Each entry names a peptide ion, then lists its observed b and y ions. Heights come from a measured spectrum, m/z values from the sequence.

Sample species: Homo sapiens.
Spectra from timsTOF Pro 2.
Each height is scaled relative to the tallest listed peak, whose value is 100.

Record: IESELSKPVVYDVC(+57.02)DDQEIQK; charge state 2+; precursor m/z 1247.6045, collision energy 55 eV
  388.255/100 (y3)
  645.357/65 (y5)
  659.325/90 (b6)
  760.384/45 (y6)
  787.420/60 (b7)
  884.472/71 (b8)
  983.541/74 (b9)
  1082.609/64 (b10)
  1245.672/57 (b11)

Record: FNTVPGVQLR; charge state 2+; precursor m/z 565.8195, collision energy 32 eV
  288.203/40 (y2)
  363.166/44 (b3)
  416.262/31 (y3)
  572.352/43 (y5)
  669.404/100 (y6)
  768.473/19 (y7)
  869.520/12 (y8)

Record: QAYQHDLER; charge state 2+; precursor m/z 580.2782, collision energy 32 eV
  363.166/78 (b3)
  417.246/93 (y3)
  532.273/63 (y4)
  669.331/88 (y5)
  797.390/100 (y6)
  960.453/75 (y7)
  1031.490/91 (y8)

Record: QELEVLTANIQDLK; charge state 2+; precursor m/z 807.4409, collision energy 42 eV
  258.108/79 (b2)
  371.193/29 (b3)
  500.235/56 (b4)
  503.282/36 (y4)
  599.304/100 (b5)
  616.366/33 (y5)
  801.446/50 (y7)
  884.472/6 (b8)
  902.494/50 (y8)
  998.515/20 (b9)
  1015.578/76 (y9)
  1114.647/30 (y10)
  1243.689/33 (y11)